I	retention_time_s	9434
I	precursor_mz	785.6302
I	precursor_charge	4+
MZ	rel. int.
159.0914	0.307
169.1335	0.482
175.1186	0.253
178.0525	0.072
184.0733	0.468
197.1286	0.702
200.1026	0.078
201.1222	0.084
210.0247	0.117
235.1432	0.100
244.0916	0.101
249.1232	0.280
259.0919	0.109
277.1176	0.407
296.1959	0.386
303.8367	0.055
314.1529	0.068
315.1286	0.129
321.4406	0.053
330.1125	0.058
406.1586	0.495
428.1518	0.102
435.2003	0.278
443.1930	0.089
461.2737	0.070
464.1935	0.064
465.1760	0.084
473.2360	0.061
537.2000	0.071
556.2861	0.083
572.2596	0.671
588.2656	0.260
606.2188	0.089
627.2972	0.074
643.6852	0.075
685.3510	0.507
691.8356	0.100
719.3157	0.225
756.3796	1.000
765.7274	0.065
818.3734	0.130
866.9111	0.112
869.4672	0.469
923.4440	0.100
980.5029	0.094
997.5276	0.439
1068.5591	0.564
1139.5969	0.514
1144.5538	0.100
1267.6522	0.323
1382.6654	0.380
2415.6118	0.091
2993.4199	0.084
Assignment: FEEMSIVPVVYNYWDQAAQIALHMER (99%)
Modified residues: none
Monoisotopic mass: 3138.4943 Da
Explained intensity: 71%
Backbone bonds with an ion: 13 of 25
Source protein: Complement C4 (LOC106573398, A0ABM3EVL7)
Position in protein: 831-856
Residues whose order the peaks leave open: F1-E2, S5-Y11, N12-D15, A21-L22, M24-E25
Ions assigned: [(175.1186, "y1+"), (435.2003, "y3+"), (572.2596, "y4+"), (756.3796, "y6+"), (869.4672, "y7+"), (997.5276, "y8+"), (1068.5591, "y9+"), (1139.5969, "y10+"), (1267.6522, "y11+"), (923.4440, "y15++"), (277.1176, "b2+"), (406.1586, "b3+"), (537.2000, "b4+"), (980.5029, "y8-NH3+"), (606.2188, "b5-H2O+"), (818.3734, "b7-H2O+"), (249.1232, "a2+"), (169.1335, "internal-VP-CO"), (197.1286, "internal-VP"), (200.1026, "internal-QA"), (201.1222, "internal-SI"), (244.0916, "internal-DQ"), (259.0919, "internal-EE"), (296.1959, "internal-VPV"), (315.1286, "internal-DQA"), (464.1935, "internal-NYW"), (465.1760, "internal-YWD"), (159.0914, "immonium W")]

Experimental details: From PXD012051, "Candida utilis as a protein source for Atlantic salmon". Biological source: Salmo salar. Sample details: material: blood plasma. The sample was digested using trypsin. The instrument was Q Exactive.